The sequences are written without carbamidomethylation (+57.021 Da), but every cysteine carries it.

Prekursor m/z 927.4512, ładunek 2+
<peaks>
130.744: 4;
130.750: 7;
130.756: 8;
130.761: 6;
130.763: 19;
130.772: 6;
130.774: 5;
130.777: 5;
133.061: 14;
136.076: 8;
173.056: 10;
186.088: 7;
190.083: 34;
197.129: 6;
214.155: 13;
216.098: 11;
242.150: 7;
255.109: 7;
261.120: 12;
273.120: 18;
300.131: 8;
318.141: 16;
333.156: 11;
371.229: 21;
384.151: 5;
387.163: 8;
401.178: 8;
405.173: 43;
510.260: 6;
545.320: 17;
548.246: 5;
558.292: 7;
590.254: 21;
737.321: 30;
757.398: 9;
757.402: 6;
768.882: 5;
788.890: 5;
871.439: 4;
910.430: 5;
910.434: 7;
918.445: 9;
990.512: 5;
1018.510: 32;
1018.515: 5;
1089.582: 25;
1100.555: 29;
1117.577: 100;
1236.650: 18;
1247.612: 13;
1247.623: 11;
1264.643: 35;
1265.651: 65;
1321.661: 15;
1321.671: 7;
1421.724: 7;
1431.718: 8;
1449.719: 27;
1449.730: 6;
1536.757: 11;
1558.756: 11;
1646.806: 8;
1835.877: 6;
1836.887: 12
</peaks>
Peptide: QIFRPDNFVFGQSGAGN
Posterior probability: 99%
Other candidates: none
Modifications: none
Molecular formula: C83H120N24O25
Calculated mass: 1852.8856 Da
Backbone bonds with an ion: 13 of 16
Measured neutral mass: 1852.888 Da
Residues the ladder does not order: Q1-I2, F3-R4, P5-D6
Ion assignments: 1117.577 = b9, 405.173 = y5, 1264.643 = b10, 190.083 = y2, 1018.510 = b8, 737.321 = y8, 1100.555 = b9-17, 1089.582 = a9, 590.254 = y7, 1236.650 = a10, 273.120 = internal GQS, 545.320 = b4, 318.141 = y4, 133.061 = y1, 214.155 = a2, 261.120 = y3, 216.098 = internal QS, 1536.757 = b13, 1247.623 = b10-17, 333.156 = internal FGQ, 173.056 = y2-17, 757.398 = b6, 918.445 = parent-18^2, 387.163 = y5-18, 1646.806 = b15-18, 300.131 = y4-18, 1431.718 = b12-18, 242.150 = b2, 1321.671 = b11, 255.109 = internal GQS-18, 186.088 = internal GQ, 1421.724 = a12, 1449.730 = b12, 768.882 = b13^2, 990.512 = a8, 871.439 = b7

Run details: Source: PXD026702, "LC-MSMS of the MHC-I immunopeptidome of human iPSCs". Organism(s): Homo sapiens. Sample details: strain: Fibro-iPSC; material: cells; treatment: untreated; extract: MHC class I immunoprecipitation (W6/32). The experiment did not involve protease digestion of the sample. Measurements were performed with Q Exactive HF as the instrument.